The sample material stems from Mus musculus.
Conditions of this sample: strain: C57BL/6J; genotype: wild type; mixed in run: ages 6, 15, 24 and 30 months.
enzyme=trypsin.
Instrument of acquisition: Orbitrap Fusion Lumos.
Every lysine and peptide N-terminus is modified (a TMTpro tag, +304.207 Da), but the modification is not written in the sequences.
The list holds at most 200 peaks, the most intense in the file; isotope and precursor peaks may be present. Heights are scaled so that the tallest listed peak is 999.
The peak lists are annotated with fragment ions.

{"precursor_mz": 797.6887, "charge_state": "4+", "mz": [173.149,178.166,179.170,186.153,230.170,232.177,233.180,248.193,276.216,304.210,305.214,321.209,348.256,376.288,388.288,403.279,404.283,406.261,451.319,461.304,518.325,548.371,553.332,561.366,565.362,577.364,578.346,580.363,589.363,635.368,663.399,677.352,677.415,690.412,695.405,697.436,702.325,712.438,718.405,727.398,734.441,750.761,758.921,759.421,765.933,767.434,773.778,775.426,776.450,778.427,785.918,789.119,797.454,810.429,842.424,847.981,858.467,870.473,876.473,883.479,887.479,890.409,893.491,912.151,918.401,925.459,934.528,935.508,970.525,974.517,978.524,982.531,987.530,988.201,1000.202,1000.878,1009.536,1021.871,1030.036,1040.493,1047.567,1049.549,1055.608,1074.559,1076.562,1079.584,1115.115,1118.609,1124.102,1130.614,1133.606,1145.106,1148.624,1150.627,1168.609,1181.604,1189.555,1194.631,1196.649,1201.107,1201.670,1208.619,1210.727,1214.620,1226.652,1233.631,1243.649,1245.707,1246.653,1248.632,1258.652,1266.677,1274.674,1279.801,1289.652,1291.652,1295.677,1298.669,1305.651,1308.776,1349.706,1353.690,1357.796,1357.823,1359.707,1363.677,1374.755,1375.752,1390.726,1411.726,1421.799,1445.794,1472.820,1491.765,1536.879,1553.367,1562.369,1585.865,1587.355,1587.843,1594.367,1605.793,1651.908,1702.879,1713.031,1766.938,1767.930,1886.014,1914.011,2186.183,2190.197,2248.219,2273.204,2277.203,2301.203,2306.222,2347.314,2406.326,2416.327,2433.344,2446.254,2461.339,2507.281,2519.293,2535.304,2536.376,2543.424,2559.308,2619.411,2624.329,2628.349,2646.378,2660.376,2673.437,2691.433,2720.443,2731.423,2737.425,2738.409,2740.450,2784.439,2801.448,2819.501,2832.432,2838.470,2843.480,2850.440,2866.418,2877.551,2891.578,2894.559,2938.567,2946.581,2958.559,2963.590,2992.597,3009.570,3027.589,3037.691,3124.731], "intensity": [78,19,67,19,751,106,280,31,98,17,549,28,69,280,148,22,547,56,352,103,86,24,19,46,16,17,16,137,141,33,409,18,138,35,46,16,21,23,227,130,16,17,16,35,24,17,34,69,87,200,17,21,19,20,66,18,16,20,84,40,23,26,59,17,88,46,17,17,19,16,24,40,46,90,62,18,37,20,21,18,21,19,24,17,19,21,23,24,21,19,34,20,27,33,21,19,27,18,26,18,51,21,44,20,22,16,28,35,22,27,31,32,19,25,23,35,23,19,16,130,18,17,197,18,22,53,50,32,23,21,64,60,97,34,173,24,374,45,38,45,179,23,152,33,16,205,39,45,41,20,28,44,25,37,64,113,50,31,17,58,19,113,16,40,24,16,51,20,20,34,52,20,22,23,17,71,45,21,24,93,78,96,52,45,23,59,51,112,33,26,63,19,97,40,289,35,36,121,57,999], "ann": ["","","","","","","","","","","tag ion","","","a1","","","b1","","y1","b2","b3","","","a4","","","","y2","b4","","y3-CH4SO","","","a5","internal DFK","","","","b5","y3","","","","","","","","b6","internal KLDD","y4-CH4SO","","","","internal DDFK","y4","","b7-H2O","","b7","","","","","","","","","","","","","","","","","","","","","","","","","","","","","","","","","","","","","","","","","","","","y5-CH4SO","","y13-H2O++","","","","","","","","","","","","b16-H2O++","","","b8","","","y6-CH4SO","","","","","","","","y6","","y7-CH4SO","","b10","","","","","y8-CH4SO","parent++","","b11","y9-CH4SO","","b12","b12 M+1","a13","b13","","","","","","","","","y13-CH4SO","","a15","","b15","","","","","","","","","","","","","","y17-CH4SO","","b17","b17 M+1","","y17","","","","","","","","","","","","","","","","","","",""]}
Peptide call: VGGAEGTKLDDDFKDM[Oxidation]EK
Confidence: secure, 99%
Could also be: none in contention
Explained intensity: 41%
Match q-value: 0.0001
Protein match: Endophilin-A2 (Sh3gl1, Q62419)
Taxon: Mus musculus
Order taken from the database: L9-D10